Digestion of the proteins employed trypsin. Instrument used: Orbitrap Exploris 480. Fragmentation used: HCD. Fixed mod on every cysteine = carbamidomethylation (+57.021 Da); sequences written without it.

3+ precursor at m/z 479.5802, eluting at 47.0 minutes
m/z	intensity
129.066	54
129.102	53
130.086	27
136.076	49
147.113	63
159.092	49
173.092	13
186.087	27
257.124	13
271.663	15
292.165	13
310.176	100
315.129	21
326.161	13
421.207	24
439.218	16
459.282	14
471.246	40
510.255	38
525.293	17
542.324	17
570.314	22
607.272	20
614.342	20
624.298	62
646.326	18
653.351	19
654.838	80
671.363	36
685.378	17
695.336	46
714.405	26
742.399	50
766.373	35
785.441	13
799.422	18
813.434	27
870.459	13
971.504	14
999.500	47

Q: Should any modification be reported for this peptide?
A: Nope.

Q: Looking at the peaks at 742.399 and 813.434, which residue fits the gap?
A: The difference is 71.035, which corresponds to alanine (A), residue mass 71.037.

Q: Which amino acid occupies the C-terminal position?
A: Lysine [K].

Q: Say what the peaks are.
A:
y(1) +K: 147.113
y(2) +Y: 310.176
y(3) +E: 439.218
y(4) +A: 510.255
y(5) +N: 624.298
y(6) +A: 695.336
y(7) +A: 766.373
y(11)^2: 654.838
b(2) +GA: 129.066
b(4) +WR: 471.246
b(5) +V: 570.314
b(6) +T: 671.363
b(7) +A: 742.399
b(8) +A: 813.434
y(1)-H2O: 129.102
y(1)-NH3: 130.086
y(2)-H2O: 292.165
y(3)-H2O: 421.207
y(5)-NH3: 607.272
y(11)-NH3^2: 646.326
b(6)-H2O: 653.351
a(7): 714.405
a(8): 785.441
int TA: 173.092
int AN: 186.087
int AAN: 257.124
int NAE: 315.129
immonium Y: 136.076
immonium W: 159.092

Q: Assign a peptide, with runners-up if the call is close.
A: GAWRVTAANAEYK
Confidence: 0.99

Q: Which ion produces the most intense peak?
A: Assignment for m/z 310.176: y(2), i.e. the last 2 residues (YK), charge 1+.